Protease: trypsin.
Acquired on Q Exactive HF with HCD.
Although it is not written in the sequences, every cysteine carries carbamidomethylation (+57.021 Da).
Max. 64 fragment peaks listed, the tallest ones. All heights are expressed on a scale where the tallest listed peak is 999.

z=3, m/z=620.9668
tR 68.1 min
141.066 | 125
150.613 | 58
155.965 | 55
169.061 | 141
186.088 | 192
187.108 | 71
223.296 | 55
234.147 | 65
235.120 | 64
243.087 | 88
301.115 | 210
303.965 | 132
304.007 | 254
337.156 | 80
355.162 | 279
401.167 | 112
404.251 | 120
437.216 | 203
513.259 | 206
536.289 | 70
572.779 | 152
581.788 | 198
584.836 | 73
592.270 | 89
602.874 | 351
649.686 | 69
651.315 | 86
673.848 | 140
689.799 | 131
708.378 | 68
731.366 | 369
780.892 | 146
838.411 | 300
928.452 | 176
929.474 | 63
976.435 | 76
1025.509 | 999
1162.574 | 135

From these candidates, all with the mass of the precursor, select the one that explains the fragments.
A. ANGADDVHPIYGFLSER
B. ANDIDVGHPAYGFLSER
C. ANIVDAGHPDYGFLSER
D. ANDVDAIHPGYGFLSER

D (ANDVDAIHPGYGFLSER).

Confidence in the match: secure, 99%
Ions assigned: 708.378: y6, 928.452: y8, 1025.509: y9, 513.259: y9++, 1162.574: y10, 581.788: y10++, 673.848: y12++, 731.366: y13++, 780.892: y14++, 838.411: y15++, 186.088: b2, 301.115: b3, 572.779: y10-H2O++, 169.061: b2-NH3, 235.120: int HP, 401.167: int DVDA, 437.216: int DAIH